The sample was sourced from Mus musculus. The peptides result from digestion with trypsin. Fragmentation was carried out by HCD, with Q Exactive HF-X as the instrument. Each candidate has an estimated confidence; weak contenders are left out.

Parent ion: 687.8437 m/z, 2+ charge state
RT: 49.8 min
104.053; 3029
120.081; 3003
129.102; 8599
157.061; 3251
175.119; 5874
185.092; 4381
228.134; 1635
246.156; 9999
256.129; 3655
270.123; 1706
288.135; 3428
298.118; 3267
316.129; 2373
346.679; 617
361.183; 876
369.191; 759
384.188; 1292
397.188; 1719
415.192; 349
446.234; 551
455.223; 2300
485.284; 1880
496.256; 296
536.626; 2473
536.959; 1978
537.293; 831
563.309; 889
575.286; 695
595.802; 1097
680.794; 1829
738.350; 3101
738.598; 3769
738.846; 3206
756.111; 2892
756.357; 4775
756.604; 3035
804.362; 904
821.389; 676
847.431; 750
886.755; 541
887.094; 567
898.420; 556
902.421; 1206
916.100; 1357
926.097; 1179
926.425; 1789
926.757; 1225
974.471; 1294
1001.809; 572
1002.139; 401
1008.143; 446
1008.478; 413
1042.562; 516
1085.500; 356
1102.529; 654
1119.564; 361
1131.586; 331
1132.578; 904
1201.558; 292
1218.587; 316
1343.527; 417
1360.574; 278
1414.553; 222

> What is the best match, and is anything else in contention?
- [Acetyl]-AAAQAVEEMRTR | 0.99

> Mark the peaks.
104.053 (immonium M), 175.119 (y_1), 185.092 (b_2), 228.134 (a_3), 256.129 (b_3), 384.188 (b_4), 455.223 (b_5), 496.256 (y_8++), 563.309 (y_4), 595.802 (y_10++), 804.362 (y_6-NH3), 821.389 (y_6), 974.471 (y_8-NH3), 1102.529 (y_9-NH3), 1119.564 (y_9)

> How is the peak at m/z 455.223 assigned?
The ion observed at m/z 455.223 is b_5. It represents the first 5 residues (AAAQA), charge 1+.

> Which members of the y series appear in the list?
y1, y4, y6, y8, y9 and y10.

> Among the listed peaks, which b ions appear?
b2, b3, b4 and b5.

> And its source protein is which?
DNA-directed RNA polymerases I and III subunit RPAC1 (Polr1c, P52432), residues 2 to 13.